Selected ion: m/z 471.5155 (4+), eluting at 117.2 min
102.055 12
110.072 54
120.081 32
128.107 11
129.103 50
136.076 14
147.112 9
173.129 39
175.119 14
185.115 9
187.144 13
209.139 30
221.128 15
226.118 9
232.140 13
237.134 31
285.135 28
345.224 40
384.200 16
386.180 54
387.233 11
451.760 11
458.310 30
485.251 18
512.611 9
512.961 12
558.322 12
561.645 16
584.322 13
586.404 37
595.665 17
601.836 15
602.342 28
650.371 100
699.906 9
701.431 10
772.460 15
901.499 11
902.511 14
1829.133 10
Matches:
- VTFHVPSTLEADKIIGR (confident)
Monoisotopic mass: 1882.0312 Da | Mass error: +0.9 ppm | Backbone bonds with an ion: 13 of 16 | Protein: Desmocollin-3 (Dsc3, P55850) | Position in protein: 35-51 | Observed mass: 1882.033 Da | Residues whose order the peaks leave open: V1-T2, F3-H4, T8-L9
Peak assignments:
102.055	immonium E
110.072	immonium H
120.081	immonium F
173.129	a2
175.119	y1
209.139	internal-HV-CO
232.140	y2
237.134	internal-HV
285.135	internal-FH
345.224	y3
384.200	internal-FHV
386.180	internal-TFH
458.310	y4
485.251	b4
558.322	y10(2+)
561.645	y15(3+)
584.322	b5
586.404	y5
601.836	y11(2+)
650.371	y12(2+)
699.906	y13(2+)
701.431	y6
772.460	y7
901.499	y8

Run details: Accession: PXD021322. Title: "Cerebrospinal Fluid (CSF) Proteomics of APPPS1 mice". This sample is of Mus musculus origin. Conditions of this sample: material: cerebrospinal fluid; time: adult. Protease used: trypsin. Spectra from Q Exactive, fragmentation method HCD.